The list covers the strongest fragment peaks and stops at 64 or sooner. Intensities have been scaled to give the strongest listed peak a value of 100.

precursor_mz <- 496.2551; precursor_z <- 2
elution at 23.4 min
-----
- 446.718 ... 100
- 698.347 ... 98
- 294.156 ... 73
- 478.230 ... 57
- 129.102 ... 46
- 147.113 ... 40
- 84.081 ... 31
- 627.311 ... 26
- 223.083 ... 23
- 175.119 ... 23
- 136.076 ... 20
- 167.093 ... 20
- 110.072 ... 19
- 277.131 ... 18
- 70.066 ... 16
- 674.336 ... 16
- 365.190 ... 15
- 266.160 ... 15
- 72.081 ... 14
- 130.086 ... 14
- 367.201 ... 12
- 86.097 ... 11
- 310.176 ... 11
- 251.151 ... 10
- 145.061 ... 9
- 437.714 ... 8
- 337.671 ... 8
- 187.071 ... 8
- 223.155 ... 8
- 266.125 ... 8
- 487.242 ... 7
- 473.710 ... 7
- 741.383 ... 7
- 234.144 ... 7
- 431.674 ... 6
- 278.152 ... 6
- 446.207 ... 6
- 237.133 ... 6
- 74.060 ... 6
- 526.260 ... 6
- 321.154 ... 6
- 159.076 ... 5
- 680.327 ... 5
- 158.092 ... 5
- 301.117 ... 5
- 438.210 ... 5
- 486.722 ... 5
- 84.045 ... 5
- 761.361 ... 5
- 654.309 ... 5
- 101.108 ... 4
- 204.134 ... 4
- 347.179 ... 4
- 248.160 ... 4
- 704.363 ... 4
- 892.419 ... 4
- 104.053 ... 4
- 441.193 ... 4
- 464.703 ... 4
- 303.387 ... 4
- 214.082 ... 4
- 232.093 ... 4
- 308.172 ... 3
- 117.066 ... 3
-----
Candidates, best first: {"VH(cam)ATSTYR": "90%"}
Modified residues: carbamidomethylation on H2 | Theoretical neutral mass: 990.4883 Da | Intensity explained: 49% | Cleavages seen: 5 of 7 | Taxon: Homo sapiens | Measured neutral mass: 990.496 Da
Annotation: {"175.12": "y(1)", "526.26": "y(4)", "627.31": "y(5)", "698.35": "y(6)", "892.42": "y(7)", "446.72": "y(7)++", "294.16": "b(2)", "365.19": "b(3)", "158.09": "y(1)-NH3", "321.15": "y(2)-NH3", "680.33": "y(6)-H2O", "437.71": "y(7)-H2O++", "438.21": "y(7)-NH3++", "347.18": "b(3)-H2O", "266.16": "a(2)", "487.24": "prec-H2O++", "266.13": "int. H(cam)A", "72.08": "Imm-V", "74.06": "Imm-T", "110.07": "Imm-H", "136.08": "Imm-Y"}

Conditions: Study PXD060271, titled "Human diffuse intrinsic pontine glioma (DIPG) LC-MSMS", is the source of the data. Organism: Homo sapiens. Digestion was done with trypsin. Precursors were fragmented using HCD; instrument: Q Exactive HF.